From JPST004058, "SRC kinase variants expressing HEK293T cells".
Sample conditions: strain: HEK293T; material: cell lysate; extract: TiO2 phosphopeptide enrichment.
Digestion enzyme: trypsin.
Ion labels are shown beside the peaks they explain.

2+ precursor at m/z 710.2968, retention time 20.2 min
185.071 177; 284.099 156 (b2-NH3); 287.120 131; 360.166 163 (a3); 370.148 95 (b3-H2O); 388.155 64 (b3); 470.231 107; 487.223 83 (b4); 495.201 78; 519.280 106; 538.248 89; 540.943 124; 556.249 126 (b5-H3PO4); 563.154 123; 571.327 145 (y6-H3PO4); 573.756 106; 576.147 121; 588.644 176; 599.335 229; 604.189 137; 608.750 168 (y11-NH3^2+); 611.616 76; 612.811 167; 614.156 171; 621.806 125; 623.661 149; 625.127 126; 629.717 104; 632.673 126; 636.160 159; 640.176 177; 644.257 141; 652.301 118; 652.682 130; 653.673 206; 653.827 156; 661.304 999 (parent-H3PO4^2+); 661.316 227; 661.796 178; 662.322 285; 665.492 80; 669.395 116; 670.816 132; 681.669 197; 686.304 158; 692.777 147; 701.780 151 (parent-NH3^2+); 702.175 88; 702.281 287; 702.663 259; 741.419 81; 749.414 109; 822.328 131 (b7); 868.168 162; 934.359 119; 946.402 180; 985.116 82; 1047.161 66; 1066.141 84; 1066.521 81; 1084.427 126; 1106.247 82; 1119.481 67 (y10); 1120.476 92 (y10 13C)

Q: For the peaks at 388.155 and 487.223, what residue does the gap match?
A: The gap is 99.068, which matches valine (V), residue mass 99.068.

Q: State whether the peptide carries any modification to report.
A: The answer is yes: phosphorylation on S5 and phosphorylation on S8.

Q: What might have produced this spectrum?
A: WNSVS[+79.9663]PAS[+79.9663]AGKR
Estimated confidence: 98%

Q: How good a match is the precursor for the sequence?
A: The error is +3.2 ppm, given a calculated m/z of 710.2945.